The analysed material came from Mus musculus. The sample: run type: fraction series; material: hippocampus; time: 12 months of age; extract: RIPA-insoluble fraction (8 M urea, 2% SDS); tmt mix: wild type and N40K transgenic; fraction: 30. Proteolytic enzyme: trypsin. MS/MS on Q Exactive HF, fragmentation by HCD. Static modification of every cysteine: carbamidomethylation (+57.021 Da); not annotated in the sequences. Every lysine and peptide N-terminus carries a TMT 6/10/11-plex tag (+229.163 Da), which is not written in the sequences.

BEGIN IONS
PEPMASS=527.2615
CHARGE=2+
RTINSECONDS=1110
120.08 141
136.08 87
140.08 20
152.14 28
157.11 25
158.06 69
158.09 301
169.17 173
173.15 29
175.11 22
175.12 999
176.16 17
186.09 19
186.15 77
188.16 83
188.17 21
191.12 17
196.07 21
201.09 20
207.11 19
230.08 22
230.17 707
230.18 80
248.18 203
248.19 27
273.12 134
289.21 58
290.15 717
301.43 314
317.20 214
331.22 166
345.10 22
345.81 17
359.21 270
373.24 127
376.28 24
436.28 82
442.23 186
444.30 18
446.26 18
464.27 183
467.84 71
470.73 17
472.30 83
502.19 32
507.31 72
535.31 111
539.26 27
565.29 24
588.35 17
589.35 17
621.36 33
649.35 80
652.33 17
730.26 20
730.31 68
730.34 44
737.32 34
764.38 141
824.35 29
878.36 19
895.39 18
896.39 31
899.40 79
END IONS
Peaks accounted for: [(175.12, "y1 +R"), (290.15, "y2 +D"), (737.32, "y6"), (317.20, "b1 +S"), (464.27, "b2 +F"), (535.31, "b3 +A"), (649.35, "b4 +N"), (764.38, "b5 +D"), (157.11, "y1-H2O"), (158.09, "y1-NH3"), (273.12, "y2-NH3"), (502.19, "y4-NH3"), (446.26, "b2-H2O"), (289.21, "a1"), (436.28, "a2"), (507.31, "a3"), (621.36, "a4"), (186.09, "internal AN"), (230.08, "internal ND"), (345.10, "internal NDD"), (120.08, "imm. F"), (230.17, "cleaved tag")]
Peptide call: SFANDDR - 0.99
PTMs: only the fixed ones | Elemental formula: C41[13C]4H69N12[15N]O16 | Monoisotopic mass: 1052.5090 Da | Bond coverage: 6 of 6 | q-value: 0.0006 | Source protein: Spermatid perinuclear RNA-binding protein (Strbp, Q91WM1)